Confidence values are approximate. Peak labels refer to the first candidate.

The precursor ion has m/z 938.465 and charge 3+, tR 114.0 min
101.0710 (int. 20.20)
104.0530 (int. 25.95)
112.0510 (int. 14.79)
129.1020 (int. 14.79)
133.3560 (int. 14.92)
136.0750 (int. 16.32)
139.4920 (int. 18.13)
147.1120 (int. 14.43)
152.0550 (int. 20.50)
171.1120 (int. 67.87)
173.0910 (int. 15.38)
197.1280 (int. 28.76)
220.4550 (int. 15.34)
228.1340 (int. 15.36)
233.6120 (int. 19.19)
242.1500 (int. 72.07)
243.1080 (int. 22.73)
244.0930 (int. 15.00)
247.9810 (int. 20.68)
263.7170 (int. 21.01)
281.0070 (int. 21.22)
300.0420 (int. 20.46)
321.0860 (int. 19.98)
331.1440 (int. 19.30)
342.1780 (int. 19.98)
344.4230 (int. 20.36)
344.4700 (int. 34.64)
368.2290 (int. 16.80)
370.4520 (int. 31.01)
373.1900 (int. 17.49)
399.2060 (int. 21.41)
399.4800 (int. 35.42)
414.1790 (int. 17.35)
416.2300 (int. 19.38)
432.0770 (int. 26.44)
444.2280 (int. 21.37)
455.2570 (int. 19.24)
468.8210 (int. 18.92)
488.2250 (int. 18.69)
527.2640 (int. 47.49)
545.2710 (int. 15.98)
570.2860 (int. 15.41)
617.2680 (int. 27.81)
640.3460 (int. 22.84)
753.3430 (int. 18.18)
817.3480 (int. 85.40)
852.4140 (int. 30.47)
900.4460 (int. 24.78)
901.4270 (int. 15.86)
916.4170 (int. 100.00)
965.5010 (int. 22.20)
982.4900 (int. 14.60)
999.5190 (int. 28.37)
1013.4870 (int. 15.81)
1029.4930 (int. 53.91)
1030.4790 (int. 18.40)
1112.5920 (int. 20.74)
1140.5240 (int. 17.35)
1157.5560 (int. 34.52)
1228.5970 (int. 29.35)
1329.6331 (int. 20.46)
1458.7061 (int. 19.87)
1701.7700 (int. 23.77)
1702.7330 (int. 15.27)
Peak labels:
147.11: y1 +K
488.23: y4 +M[Oxidation]GH
617.27: y5 +E
817.35: y7 +AE
916.42: y8 +V
1029.49: y9 +L
1157.56: y10 +Q
1228.60: y11 +A
1329.63: y12 +T
1458.71: y13 +E
1701.77: y15 +DQ
171.11: b2 +LG
242.15: b3 +A
373.19: b4 +M
444.23: b5 +A
545.27: b6 +T
900.45: b9 +INQ
999.52: b10 +V
1112.59: b11 +I
129.10: y1-H2O
852.41: y8-CH4SO
965.50: y9-CH4SO
1140.52: y10-NH3
570.29: y10-H2O²⁺
527.26: b6-H2O
640.35: b7-H2O
982.49: b10-NH3
416.23: a5
173.09: int AT
228.13: int IN
243.11: int NQ
244.09: int DQ
331.14: int GAMA
342.18: int NQV
455.26: int INQV
101.07: imm(Q)
104.05: imm(M)
Top candidate: LGAMATINQVIDQETAQLVAEEM[Oxidation]GHK
How sure: very high, 99%
Other possibilities: none found
Modifications: oxidation on M23; Calculated mass: 2812.3735 Da; Share of listed intensity explained: 66%; Backbone bonds with an ion: 18 of 25; Source protein: Translation initiation factor IF-2 (infB, P0A706); Protein positions: 339-364; Neutral mass: 2812.373 Da; Order not shown by the fragments: L1-G2, I7-Q9, D12-Q13, A20-E21, M23-H25

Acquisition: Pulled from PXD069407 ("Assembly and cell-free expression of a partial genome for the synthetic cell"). A multicistronic plasmid carrying several genes relevant to a synthetic cell, forming a partial minimal genome, was expressed in the recombinant PURE cell-free system. Recorded for this sample: material: cell-free expression reaction (PURE system); time: 16 h at 37 °C; extract: tryptic digest. Digestion of the proteins employed trypsin. Analysis was carried out on Q Exactive.